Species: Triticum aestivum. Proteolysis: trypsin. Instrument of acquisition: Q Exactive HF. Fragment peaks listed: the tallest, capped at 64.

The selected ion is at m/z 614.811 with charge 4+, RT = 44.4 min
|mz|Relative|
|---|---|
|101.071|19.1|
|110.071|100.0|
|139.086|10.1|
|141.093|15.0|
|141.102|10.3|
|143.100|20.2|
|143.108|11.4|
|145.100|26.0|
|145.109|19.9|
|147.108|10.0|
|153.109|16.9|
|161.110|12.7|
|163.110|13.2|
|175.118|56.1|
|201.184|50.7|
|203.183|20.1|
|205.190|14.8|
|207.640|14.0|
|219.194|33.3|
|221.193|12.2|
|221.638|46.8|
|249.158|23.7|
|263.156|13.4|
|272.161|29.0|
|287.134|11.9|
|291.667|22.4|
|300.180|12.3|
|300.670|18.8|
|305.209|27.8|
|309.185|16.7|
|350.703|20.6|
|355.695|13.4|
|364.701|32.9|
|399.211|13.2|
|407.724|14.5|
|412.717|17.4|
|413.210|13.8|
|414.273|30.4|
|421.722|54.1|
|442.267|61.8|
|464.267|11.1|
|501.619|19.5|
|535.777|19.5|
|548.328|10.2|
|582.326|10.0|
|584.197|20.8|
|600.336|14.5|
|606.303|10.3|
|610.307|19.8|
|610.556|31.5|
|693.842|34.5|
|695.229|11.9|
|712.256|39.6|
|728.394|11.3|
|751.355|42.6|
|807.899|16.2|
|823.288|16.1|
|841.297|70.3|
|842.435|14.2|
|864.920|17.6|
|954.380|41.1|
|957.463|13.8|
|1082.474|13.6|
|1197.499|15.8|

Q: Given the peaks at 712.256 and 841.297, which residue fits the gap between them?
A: They sit 129.041 apart, and that matches glutamate (E) (residue mass 129.043).

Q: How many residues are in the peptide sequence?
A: 15 amino acid residues.

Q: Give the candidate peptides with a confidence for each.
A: [iTRAQ8plex]-HTGQNIDK[iTRAQ8plex]IEQC[Methylthio]MER, probability 0.99

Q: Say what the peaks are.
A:
110.071,H immonium
841.297,y6
442.267,b1
175.118,y1
421.722,b5²⁺
221.638,b1²⁺
751.355,y9²⁺
954.380,y7
712.256,y5
693.842,y8²⁺
364.701,b4²⁺
610.556,parent-NH3⁴⁺
414.273,a1
272.161,b2²⁺
305.209,intact tag
291.667,b3-H2O²⁺
584.197,y4
610.307,parent-H2O⁴⁺
501.619,b8³⁺
535.777,b7²⁺
101.071,Q immonium
300.670,b3²⁺
864.920,y11²⁺
412.717,b5-H2O²⁺
807.899,y10²⁺
823.288,y6-H2O
600.336,b3
842.435,b5
413.210,b5-NH3²⁺
957.463,y13²⁺
355.695,b4-H2O²⁺
263.156,b2-H2O²⁺
287.134,y2-NH3
695.229,y5-NH3
728.394,b4
548.328,internal DK[iTRAQ8plex]
582.326,b10³⁺

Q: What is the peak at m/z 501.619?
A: mz=501.619; ion=b8³⁺; description=the first 8 residues (HTGQNIDK), charge 3+

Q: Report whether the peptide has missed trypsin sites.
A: Total missed: 1 (after K8).